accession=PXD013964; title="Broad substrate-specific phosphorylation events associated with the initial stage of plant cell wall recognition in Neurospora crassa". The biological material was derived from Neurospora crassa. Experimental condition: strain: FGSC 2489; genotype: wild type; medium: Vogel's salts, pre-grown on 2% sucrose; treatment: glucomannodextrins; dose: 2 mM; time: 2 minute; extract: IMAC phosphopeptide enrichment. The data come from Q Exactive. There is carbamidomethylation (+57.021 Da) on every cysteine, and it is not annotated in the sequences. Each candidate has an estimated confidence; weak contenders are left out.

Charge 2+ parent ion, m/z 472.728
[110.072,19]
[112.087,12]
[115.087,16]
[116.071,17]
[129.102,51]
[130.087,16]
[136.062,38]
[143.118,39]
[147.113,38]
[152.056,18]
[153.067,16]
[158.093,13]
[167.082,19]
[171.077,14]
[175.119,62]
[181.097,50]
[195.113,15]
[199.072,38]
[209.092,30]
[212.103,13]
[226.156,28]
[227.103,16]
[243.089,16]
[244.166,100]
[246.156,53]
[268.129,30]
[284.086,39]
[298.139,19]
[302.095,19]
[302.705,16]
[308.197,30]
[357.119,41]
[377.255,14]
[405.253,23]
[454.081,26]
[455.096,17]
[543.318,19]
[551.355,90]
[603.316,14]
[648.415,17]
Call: DT(ph)PPPIPK
Reliability: secure, 99%
Calculated mass: 943.4416 Da | Intensity explained: 38%
Matched peaks: 147.113 = y1 +K, 244.166 = y2 +P, 551.355 = y5 +PPI, 648.415 = y6 +P, 129.102 = y1-18, 130.087 = y1-17, 226.156 = y2-18, 199.072 = b2-98, 603.316 = b6-98, 308.197 = internal PPI, 405.253 = internal PPPI